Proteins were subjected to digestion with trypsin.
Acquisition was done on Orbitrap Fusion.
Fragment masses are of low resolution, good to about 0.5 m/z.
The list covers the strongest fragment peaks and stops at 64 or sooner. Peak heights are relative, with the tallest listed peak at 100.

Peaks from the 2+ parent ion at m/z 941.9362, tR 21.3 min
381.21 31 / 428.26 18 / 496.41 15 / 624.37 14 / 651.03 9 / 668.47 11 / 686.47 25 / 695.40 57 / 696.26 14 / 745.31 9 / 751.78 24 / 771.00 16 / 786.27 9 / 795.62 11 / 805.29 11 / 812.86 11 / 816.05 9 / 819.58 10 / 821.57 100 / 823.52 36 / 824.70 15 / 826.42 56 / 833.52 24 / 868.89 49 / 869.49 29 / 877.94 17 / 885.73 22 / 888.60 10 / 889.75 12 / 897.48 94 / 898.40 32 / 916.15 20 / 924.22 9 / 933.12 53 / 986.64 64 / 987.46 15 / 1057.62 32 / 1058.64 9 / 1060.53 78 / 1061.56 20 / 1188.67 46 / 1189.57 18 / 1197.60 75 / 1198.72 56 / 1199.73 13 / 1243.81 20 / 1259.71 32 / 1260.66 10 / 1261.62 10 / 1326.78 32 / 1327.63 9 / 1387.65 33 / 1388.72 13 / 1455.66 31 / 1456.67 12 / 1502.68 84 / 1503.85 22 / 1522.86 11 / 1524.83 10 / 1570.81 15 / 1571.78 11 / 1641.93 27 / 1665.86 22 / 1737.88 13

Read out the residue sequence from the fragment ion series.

The uncharged mass of the precursor at m/z 941.9362 (2+) is 1881.858 Da.

y ions: C-terminus first, starting mass water plus a proton (19.018):
y ion 381.21: +362.19 = a gap (residues unknown)
y ion 496.41: +115.20 = D
y ion 624.37: +127.96 = K/Q
y ion 695.40: +71.03 = A
y ion 826.42: +131.02 = M
y ion 897.48: +71.06 = A
y ion 1060.53: +163.05 = Y
y ion 1197.60: +137.07 = H
y ion 1326.78: +129.18 = E
y ion 1455.66: +128.88 = E
y ion 1570.81: +115.15 = D
y ion 1641.93: +71.12 = A
Subtract the last y ion from the whole peptide (MH+): 240.94 = possibly K/Q + L/I

The b ladder begins at 1.007 (a proton) and is read from the N-terminus:
b ion 428.26: +427.25 = a gap (residues unknown)
b ion 686.47: +258.21 = a mass that would fit E + E
b ion 823.52: +137.05 = H
b ion 986.64: +163.12 = Y
b ion 1057.62: +70.98 = A
b ion 1188.67: +131.05 = M
b ion 1259.71: +71.04 = A
b ion 1387.65: +127.94 = K/Q
b ion 1502.68: +115.03 = D
b ion 1665.86: +163.18 = Y
Delta mass, final b ion to full peptide (MH+ minus water): 198.99 = possibly A + K/Q

From these steps alone: (240.94 Da)ADEEHYAMA(K/Q)DY(198.99 Da).

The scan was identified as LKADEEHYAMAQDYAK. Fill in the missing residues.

240.94 = LK (calculated 241.179)
198.99 = AK (calculated 199.132)
The peptide's calculated mass is 1881.857 Da.

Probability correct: 99%
Assigned peaks: y3 (381.21), y4 (496.41), y5 (624.37), y6 (695.40), y7 (826.42), y8 (897.48), y9 (1060.53), y10 (1197.60), y11 (1326.78), y12 (1455.66), y13 (1570.81), y13²⁺ (786.27), y14 (1641.93), y14²⁺ (821.57), y15²⁺ (885.73), b4 (428.26), b6 (686.47), b7 (823.52), b8 (986.64), b9 (1057.62), b10 (1188.67), b11 (1259.71), b12 (1387.65), b13 (1502.68), b14 (1665.86), b14²⁺ (833.52), b15²⁺ (868.89), b6-H2O (668.47), b7-H2O (805.29), a7 (795.62), parent-H2O²⁺ (933.12), y6 isotope (696.26), b7 isotope (824.70), y8 isotope (898.40), b8 isotope (987.46), b9 isotope (1058.64), y9 isotope (1061.56), b10 isotope (1189.57), y10 isotope (1198.72), b11 isotope (1260.66), y11 isotope (1327.63), b12 isotope (1388.72), y12 isotope (1456.67), b13 isotope (1503.85), y13 isotope (1571.78)